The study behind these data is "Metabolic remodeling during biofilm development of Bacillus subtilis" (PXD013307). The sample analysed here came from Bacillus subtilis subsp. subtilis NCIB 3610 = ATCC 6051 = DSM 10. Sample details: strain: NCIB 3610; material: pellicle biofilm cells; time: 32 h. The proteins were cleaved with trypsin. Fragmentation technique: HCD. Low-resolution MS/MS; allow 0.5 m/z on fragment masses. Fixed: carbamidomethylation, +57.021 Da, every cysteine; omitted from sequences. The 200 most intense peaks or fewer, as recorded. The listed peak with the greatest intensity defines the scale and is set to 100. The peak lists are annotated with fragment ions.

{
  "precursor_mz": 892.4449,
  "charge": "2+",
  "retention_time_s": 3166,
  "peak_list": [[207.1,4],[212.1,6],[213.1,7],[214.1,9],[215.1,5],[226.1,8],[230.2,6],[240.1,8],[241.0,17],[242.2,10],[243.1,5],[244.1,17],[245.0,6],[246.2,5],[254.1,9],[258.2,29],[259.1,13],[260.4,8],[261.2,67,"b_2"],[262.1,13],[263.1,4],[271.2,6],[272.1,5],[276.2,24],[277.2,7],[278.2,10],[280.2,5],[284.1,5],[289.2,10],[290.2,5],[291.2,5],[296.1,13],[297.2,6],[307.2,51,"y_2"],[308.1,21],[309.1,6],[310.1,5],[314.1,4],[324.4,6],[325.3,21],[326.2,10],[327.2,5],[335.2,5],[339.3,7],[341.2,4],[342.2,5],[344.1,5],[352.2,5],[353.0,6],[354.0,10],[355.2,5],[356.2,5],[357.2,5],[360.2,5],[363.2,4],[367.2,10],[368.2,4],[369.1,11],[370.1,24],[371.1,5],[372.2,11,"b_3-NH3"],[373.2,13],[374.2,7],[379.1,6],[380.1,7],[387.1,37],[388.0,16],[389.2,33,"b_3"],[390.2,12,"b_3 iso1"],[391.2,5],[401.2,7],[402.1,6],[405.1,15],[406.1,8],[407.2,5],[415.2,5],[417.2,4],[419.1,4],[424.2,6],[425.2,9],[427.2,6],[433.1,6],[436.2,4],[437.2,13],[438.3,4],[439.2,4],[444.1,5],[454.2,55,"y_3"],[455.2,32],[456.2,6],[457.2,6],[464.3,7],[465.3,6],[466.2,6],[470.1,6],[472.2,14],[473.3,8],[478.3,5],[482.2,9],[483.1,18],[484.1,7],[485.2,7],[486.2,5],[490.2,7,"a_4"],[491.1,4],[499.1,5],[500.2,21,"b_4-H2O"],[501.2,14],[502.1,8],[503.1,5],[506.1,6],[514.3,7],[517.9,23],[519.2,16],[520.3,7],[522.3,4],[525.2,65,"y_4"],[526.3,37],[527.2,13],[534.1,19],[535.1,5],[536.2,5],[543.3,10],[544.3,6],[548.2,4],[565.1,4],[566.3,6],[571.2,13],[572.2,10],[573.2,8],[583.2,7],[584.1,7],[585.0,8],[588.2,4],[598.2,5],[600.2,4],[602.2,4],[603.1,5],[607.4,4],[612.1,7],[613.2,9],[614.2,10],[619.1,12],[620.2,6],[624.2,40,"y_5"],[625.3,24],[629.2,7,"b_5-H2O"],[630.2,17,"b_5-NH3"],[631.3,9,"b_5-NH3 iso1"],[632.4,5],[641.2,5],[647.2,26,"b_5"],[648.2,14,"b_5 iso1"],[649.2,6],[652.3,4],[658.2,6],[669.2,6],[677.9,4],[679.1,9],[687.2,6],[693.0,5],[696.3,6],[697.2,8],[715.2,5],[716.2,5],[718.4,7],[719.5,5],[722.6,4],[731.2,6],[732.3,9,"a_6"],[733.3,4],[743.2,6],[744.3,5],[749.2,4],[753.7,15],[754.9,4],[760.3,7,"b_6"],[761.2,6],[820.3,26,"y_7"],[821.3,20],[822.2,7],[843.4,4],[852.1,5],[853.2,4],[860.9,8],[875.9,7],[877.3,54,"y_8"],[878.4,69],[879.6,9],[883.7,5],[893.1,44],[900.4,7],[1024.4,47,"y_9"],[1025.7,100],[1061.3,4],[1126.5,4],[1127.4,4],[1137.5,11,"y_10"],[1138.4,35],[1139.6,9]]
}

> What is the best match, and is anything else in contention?
LM(ox)QEEIFGPVVAFCK - 99%

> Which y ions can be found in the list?
y2, y3, y4, y5, y7, y8, y9 and y10.